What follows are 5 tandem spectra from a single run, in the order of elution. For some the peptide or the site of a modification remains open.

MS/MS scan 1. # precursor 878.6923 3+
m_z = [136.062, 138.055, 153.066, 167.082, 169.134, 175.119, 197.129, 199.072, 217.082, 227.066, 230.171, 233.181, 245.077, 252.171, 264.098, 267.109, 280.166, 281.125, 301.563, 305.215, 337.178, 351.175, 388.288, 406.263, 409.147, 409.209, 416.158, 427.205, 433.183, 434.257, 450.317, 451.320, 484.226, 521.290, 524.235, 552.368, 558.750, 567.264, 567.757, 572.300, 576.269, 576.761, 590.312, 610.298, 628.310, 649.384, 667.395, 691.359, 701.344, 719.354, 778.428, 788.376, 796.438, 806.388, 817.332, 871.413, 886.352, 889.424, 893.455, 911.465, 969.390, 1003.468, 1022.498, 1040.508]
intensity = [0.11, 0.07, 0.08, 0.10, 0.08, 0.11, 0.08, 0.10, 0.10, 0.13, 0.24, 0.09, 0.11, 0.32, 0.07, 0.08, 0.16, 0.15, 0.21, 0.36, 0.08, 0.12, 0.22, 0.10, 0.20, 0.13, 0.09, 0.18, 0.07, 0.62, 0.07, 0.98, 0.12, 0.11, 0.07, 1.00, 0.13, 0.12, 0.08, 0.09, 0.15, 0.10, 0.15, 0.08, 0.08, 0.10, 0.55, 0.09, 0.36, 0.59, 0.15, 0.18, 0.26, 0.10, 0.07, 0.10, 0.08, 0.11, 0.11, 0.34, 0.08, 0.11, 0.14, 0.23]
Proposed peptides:
#1 [+304.2071]-ESS[+79.9663]EST[+79.9663]NT[+79.9663]TIEDEDTK[+304.2071] (35%)
#2 [+304.2071]-ESS[+79.9663]EST[+79.9663]NTT[+79.9663]IEDEDTK[+304.2071] (25%)
#3 [+304.2071]-ESS[+79.9663]ESTNT[+79.9663]T[+79.9663]IEDEDTK[+304.2071] (20%)
#4 [+304.2071]-ESS[+79.9663]ES[+79.9663]T[+79.9663]NTTIEDEDTK[+304.2071] (5%)
Positional isomers that this scan does not fully resolve.
Source protein: Calcium/calmodulin-dependent protein kinase type II subunit alpha (Camk2a, P11798)
Peaks accounted for (first sequence): 199.072 = internal-ES-H2O, 217.082 = internal-ES, 227.066 = internal-ED-H2O, 245.077 = internal-ED, 305.215 = cleaved tag, 406.263 = a(1), 434.257 = b(1), 451.320 = y(1), 521.290 = b(2), 552.368 = y(2), 590.312 = b(3)-H3PO4, 649.384 = y(3)-H2O, 667.395 = y(3), 719.354 = b(4)-H3PO4, 778.428 = y(4)-H2O, 796.438 = y(4), 806.388 = b(5)-H3PO4, 817.332 = b(4), 886.352 = b(5)-H2O, 893.455 = y(5)-H2O, 911.465 = y(5), 1022.498 = y(6)-H2O, 1040.508 = y(6)

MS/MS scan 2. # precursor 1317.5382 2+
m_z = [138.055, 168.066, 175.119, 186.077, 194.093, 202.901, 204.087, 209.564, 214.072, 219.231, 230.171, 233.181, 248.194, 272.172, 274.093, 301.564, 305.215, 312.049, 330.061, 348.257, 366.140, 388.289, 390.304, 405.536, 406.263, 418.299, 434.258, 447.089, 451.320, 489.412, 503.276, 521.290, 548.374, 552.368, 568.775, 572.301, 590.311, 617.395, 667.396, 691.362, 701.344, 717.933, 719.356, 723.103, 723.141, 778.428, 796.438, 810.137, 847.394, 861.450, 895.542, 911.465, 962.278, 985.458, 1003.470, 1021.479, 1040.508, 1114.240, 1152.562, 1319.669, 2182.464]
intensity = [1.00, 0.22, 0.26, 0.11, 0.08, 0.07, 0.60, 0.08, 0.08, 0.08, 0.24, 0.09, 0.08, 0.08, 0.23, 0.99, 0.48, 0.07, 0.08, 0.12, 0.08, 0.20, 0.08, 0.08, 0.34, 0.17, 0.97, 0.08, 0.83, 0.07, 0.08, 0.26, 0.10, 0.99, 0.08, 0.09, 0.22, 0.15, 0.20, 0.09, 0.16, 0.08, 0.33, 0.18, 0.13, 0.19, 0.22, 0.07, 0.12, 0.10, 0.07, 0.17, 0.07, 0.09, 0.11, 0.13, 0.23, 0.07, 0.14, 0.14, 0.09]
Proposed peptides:
#1 [+304.2071]-ESS[+79.9663]ESTNT[+79.9663]T[+79.9663]IEDEDTK[+304.2071] (30%)
#2 [+304.2071]-ESSES[+79.9663]TNT[+79.9663]T[+79.9663]IEDEDTK[+304.2071] (20%)
#3 [+304.2071]-ESSEST[+79.9663]NT[+79.9663]T[+79.9663]IEDEDTK[+304.2071] (5%)
#4 [+304.2071]-ESS[+79.9663]ES[+79.9663]TNT[+79.9663]TIEDEDTK[+304.2071] (5%)
Positional isomers that this scan does not fully resolve.
Peaks accounted for (first sequence): 305.215 = cleaved tag, 406.263 = a(1), 434.258 = b(1), 451.320 = y(1), 503.276 = b(2)-H2O, 521.290 = b(2), 552.368 = y(2), 590.311 = b(3)-H3PO4, 667.396 = y(3), 719.356 = b(4)-H3PO4, 778.428 = y(4)-H2O, 796.438 = y(4), 911.465 = y(5), 1021.479 = b(7)-H3PO4, 1040.508 = y(6)

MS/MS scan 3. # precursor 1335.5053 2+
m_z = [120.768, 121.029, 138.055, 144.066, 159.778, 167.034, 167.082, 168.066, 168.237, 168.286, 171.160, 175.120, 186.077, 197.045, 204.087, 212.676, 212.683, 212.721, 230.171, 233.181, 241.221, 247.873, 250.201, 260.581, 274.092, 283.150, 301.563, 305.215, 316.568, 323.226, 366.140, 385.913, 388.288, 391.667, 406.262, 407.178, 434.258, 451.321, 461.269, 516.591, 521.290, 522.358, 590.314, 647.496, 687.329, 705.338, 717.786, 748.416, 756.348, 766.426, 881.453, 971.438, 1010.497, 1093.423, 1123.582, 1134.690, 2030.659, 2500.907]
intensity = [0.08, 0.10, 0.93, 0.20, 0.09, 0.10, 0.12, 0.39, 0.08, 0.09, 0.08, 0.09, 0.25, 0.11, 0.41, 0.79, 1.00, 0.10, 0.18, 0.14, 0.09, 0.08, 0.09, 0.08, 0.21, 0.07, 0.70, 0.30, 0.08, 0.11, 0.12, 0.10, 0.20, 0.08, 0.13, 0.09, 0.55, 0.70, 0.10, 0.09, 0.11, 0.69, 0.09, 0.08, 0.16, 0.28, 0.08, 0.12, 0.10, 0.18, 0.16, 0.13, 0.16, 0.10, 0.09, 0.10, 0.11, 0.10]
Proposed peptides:
#1 [+304.2071]-ESS[+79.9663]DS[+79.9663]T[+79.9663]NT[+79.9663]TIEDEDAK[+304.2071] (30%)
#2 [+304.2071]-ESS[+79.9663]DS[+79.9663]TNT[+79.9663]T[+79.9663]IEDEDAK[+304.2071] (25%)
#3 [+304.2071]-ESS[+79.9663]DS[+79.9663]T[+79.9663]NTT[+79.9663]IEDEDAK[+304.2071] (25%)
#4 [+304.2071]-ESS[+79.9663]DST[+79.9663]NT[+79.9663]T[+79.9663]IEDEDAK[+304.2071] (10%)
Positional isomers that this scan does not fully resolve.
Source protein: Calcium/calmodulin-dependent protein kinase type II subunit beta (Camk2b, P28652)
Peaks accounted for (first sequence): 305.215 = cleaved tag, 406.262 = a(1), 434.258 = b(1), 451.321 = y(1), 521.290 = b(2), 522.358 = y(2), 590.314 = b(3)-H3PO4, 705.338 = b(4)-H3PO4, 748.416 = y(4)-H2O, 766.426 = y(4), 881.453 = y(5), 1010.497 = y(6), 1123.582 = y(7)

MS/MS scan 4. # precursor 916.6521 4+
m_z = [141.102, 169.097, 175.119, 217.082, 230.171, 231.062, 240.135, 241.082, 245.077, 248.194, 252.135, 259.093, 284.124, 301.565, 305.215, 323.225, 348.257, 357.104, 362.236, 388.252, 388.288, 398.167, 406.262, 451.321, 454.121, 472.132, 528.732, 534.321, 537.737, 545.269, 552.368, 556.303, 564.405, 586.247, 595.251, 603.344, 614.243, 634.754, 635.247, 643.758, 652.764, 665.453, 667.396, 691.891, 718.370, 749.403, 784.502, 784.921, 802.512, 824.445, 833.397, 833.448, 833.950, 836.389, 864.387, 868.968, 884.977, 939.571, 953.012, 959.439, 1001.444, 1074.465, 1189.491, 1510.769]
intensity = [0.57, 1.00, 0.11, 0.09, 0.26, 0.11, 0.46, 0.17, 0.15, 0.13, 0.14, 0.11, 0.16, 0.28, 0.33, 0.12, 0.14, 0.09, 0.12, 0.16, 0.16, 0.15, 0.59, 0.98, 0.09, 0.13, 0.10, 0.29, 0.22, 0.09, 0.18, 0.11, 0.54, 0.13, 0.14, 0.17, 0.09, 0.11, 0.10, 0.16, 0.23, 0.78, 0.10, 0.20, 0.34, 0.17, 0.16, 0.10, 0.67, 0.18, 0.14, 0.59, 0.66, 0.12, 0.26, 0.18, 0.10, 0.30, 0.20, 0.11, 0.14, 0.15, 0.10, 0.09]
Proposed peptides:
#1 [+304.2071]-TQS[+79.9663]DDS[+79.9663]GDDDEEPAAPADNSELHHTLK[+304.2071] selected as M+1 (99%)
Backbone bonds with an ion: 13 of 26
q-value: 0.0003
Source protein: Oxysterol-binding protein 2 (Osbp2, Q5QNQ6)
Order not shown by the fragments: S3-E12, P13-A14, N19-L22
Peaks accounted for: 141.102 = internal-PA-CO, 169.097 = internal-PA, 217.082 = internal-SE, 231.062 = internal-DD, 240.135 = internal-PAA, 241.082 = internal-EE-H2O, 245.077 = internal-DE, 259.093 = internal-EE, 284.124 = internal-PAD, 305.215 = cleaved tag, 398.167 = internal-PADN, 406.262 = b(1), 451.321 = y(1), 534.321 = b(2), 564.405 = y(2), 603.344 = b(3)-H3PO4, 614.243 = internal-PADNSE, 665.453 = y(3), 691.891 = y(9)++, 718.370 = b(4)-H3PO4, 749.403 = y(10)++, 784.502 = y(4)-H2O, 784.921 = y(11)++, 802.512 = y(4), 824.445 = y(12)-H2O++, 833.397 = b(5)-H3PO4, 833.448 = y(12)++, 833.950 = y(12)++ isotope, 868.968 = y(13)++, 939.571 = y(5), 953.012 = y(15)++

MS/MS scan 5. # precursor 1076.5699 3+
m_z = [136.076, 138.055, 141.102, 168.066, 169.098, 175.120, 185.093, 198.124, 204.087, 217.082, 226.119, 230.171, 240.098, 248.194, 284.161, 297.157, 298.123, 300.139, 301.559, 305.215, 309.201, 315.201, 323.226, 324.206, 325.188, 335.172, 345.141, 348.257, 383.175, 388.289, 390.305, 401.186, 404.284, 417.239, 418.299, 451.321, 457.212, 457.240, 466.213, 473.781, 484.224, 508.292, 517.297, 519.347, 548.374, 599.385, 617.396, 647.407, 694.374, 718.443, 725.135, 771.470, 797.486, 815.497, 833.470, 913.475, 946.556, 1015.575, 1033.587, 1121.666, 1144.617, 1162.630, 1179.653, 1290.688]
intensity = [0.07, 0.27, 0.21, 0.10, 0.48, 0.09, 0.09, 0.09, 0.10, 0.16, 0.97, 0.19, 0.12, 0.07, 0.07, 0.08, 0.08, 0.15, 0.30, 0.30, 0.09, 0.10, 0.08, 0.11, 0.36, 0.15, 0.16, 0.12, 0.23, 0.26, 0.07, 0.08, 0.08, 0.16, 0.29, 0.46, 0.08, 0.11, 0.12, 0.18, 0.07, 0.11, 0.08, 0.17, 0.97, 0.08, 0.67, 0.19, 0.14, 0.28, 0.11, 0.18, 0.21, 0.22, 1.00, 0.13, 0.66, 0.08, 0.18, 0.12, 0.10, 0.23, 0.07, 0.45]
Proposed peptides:
#1 [+304.2071]-LTQADISEQPAMTTVVPQVPTS[+79.9663]PK[+304.2071] selected as M+1 (99%)
Backbone bonds with an ion: 12 of 23
Source protein: Ras association (RalGDS/AF-6) and pleckstrin homology domains 1 (Raph1, F2Z3U3)
Order not shown by the fragments: P10-V19, P20-S22
Peaks accounted for: 141.102 = internal-PA-CO, 169.098 = internal-PA, 198.124 = internal-QP-CO, 217.082 = internal-SE, 226.119 = internal-QP, 297.157 = internal-QPA, 300.139 = internal-PAM, 305.215 = cleaved tag, 309.201 = y(3)-H3PO4++, 325.188 = internal-VPQ, 345.141 = internal-SEQ, 390.305 = a(1), 401.186 = internal-PAMT, 418.299 = b(1), 451.321 = y(1), 457.240 = y(5)++, 519.347 = b(2), 548.374 = y(2), 617.396 = y(3)-H3PO4, 647.407 = b(3), 718.443 = b(4), 815.497 = y(5)-H3PO4, 833.470 = b(5), 913.475 = y(5), 946.556 = b(6), 1015.575 = b(7)-H2O, 1033.587 = b(7), 1144.617 = b(8)-H2O, 1162.630 = b(8), 1290.688 = b(9)

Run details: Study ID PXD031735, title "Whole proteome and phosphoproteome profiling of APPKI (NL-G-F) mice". The sample analysed here came from Mus musculus. Recorded for this sample: material: brain. Enzymatic digestion was performed using trypsin. Spectra were recorded on Q Exactive HF using HCD fragmentation.